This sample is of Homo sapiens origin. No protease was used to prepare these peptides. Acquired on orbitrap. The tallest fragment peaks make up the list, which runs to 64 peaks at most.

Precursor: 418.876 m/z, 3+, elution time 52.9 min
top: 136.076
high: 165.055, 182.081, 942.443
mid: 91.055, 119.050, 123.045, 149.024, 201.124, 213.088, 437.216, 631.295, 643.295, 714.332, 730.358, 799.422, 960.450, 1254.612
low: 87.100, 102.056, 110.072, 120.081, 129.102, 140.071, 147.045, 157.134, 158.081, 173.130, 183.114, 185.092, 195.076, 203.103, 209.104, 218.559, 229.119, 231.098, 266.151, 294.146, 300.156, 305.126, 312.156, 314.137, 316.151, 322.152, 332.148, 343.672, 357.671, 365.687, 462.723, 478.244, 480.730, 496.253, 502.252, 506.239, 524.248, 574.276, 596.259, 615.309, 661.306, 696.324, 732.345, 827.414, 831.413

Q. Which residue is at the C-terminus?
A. Tyrosine (Y)

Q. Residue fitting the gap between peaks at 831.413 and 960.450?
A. Gap: 129.037 | Match: glutamate (E) | Residue mass: 129.043

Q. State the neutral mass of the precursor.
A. The m/z less the proton mass (1.00728), all multiplied by 3, is 1253.606 Da.

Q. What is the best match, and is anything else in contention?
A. SSRYHISELY [secure]

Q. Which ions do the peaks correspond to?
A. 102.056 imm E | 110.072 imm H | 136.076 imm Y | 173.130 int IS-CO | 182.081 y1 | 183.114 int IS-H2O | 201.124 int IS | 316.151 b5 2+ | 462.723 y7 2+ | 480.730 b8 2+ | 631.295 b5 | 831.413 b7 | 942.443 b8-H2O | 960.450 b8 | 1254.612 precursor

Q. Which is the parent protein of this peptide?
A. Zonadhesin (ZAN, Q9Y493), residues 2600 to 2609.